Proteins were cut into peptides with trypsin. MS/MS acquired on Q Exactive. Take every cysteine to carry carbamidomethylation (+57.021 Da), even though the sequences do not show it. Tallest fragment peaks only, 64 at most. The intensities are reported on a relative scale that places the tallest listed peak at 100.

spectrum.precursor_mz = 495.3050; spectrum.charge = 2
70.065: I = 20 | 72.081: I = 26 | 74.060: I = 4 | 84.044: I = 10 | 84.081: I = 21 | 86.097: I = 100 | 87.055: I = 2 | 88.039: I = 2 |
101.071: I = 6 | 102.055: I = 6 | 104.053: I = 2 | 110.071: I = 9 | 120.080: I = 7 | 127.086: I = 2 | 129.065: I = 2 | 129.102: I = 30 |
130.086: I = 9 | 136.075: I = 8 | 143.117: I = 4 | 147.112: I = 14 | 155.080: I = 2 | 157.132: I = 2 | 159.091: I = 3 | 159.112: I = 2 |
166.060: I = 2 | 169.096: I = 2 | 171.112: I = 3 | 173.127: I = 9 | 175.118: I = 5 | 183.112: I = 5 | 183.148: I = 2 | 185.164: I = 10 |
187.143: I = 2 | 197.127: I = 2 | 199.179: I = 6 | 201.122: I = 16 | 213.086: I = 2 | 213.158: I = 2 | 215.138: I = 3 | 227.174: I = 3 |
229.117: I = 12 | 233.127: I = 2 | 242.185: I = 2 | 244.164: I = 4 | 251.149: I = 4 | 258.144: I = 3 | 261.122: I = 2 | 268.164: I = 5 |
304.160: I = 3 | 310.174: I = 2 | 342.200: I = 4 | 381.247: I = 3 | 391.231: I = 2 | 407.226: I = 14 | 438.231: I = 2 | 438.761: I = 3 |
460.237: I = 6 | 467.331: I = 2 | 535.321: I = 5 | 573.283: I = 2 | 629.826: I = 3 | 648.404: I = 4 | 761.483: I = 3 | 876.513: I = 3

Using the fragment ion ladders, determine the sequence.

The precursor at m/z 495.3050, charge 2+, has a neutral mass of 988.595 Da.

y series from the C-terminal end, starting value H2O + H+ (19.018):
y1 147.112: +128.094 = K
y2 310.174: +163.062 = Y
y3 407.226: +97.052 = P
y4 535.321: +128.095 = K
y5 648.404: +113.083 = L/I
y6 761.483: +113.079 = L/I
y7 876.513: +115.030 = D
Delta mass, final y ion to intact peptide (MH+): 113.09 = L/I

b ions, from the N-terminus, starting at a proton (1.007):
b2 229.117: +228.110 = a gap that may be D + L/I, or E + V, or M + P (this step gives no order)
b3 342.200: +113.083 = L/I

The spectrum is assigned to LDLLKPYK, calculated mass 988.596 Da. Caveat: nothing in these steps tells L from I.

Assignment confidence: 99%
Peak labels:
147.11	y1
310.17	y2
407.23	y3
535.32	y4
268.16	y4^2
648.40	y5
761.48	y6
381.25	y6^2
876.51	y7
438.76	y7^2
229.12	b2
342.20	b3
129.10	y1-18
130.09	y1-17
201.12	a2
199.18	internal LL-28
227.17	internal LL
233.13	internal PY-28
242.19	internal LK
261.12	internal PY
70.07	imm P
84.08	imm K-17
86.10	imm L/I
88.04	imm D
136.08	imm Y